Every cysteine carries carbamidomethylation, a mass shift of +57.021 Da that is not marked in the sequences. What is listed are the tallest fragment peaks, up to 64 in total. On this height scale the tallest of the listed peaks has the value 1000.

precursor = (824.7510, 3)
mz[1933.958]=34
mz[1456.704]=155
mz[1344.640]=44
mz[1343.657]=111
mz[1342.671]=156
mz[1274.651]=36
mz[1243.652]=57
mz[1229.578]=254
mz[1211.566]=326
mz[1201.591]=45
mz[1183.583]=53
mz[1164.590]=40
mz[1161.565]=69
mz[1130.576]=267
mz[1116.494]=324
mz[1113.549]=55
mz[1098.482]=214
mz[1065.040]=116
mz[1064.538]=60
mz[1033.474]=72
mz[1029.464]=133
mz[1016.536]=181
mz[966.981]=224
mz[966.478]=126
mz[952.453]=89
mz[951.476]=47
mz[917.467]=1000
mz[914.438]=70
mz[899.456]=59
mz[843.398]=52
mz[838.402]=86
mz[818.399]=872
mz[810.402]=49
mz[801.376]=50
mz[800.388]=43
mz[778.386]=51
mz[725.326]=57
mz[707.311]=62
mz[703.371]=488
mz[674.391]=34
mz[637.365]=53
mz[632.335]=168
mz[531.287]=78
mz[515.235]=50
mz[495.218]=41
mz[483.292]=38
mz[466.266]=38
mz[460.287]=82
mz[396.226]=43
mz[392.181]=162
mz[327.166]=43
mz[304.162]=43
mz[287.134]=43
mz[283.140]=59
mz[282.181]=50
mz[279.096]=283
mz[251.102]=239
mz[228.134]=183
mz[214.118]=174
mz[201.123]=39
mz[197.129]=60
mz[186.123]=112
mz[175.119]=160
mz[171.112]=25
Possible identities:
1. DYLLSNHADSILNVVDATNLER - secure
PTMs: none
Monoisotopic mass: 2471.2292 Da
Precursor error: +0.8 ppm
Matched intensity: 77%
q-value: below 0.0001
Protein: Ferrous iron transport protein B (feoB, A0AAX1K0S7)
Location: 72-93
Organism: Streptococcus mutans
Peaks accounted for: 175.119 y_1 | 186.123 NV-28 internal | 201.123 LS internal | 214.118 NV internal | 228.134 LN internal | 251.102 a_2 | 279.096 b_2 | 287.134 y_2-17 | 304.162 y_2 | 392.181 b_3 | 515.235 b_9(2+) | 531.287 y_4 | 632.335 y_5 | 703.371 y_6 | 778.386 b_14(2+) | 800.388 y_7-18 | 801.376 y_7-17 | 818.399 y_7 | 843.398 b_7 | 899.456 y_8-18 | 914.438 b_8 | 917.467 y_8 | 1016.536 y_9 | 1029.464 b_9 | 1098.482 b_10-18 | 1113.549 y_10-17 | 1116.494 b_10 | 1130.576 y_10 | 1211.566 b_11-18 | 1229.578 b_11 | 1243.652 y_11 | 1342.671 b_12 | 1456.704 b_13

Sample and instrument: Sample species: Streptococcus mutans serotype C. Conditions of this sample: material: cytoplasmic membrane; medium: Terleckyj defined medium; genotype: srtA deletion. The sample was digested using trypsin. The instrument in this experiment was Q Exactive HF.